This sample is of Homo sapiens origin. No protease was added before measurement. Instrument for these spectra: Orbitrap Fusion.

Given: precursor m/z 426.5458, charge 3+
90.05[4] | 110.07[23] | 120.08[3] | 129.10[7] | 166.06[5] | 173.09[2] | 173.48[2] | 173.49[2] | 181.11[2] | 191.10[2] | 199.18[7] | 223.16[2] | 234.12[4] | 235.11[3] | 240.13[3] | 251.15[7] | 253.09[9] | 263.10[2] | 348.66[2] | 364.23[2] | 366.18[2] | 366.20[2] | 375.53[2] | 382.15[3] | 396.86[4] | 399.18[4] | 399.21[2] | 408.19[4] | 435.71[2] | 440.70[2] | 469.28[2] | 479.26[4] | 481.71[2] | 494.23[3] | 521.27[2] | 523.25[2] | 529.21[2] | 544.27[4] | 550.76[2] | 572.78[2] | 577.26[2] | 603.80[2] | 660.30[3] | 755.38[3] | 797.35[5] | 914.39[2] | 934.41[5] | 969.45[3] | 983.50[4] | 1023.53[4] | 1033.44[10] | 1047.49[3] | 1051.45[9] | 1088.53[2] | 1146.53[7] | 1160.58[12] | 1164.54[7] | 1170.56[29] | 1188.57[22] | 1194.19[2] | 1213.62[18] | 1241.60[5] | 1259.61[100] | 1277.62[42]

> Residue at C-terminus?
Alanine, written A.

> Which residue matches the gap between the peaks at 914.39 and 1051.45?
The residue matching the gap of 137.06 is histidine (H), residue mass 137.06.

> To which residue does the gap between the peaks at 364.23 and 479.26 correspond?
It works out to 115.03, which fits aspartate (D) (residue mass 115.03).

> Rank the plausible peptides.
IIHDFEKGM(+15.99)TA
Probability correct: 99%
Could also be: -

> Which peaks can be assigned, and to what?
ion	m/z
y1	90.05
y2	191.10
y5	523.25
y8	914.39
y9	1051.45
y10	1164.54
b3	364.23
b4	479.26
b4++	240.13
b6	755.38
b9++	544.27
b10	1188.57
y2-H2O	173.09
y9-H2O	1033.44
y10-H2O	1146.53
b9-CH4SO	1023.53
b10-H2O	1170.56
a2	199.18
a10	1160.58
precursor	1277.62
int(IHD)	366.18
int(HDFE)	529.21
immonium H	110.07
immonium F	120.08

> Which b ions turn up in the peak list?
b3, b4, b6, b9 and b10.

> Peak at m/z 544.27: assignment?
Assignment for m/z 544.27: b9++, i.e. the first 9 residues (IIHDFEKGM), charge 2+.

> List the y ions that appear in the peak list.
y1, y2, y5, y8, y9 and y10.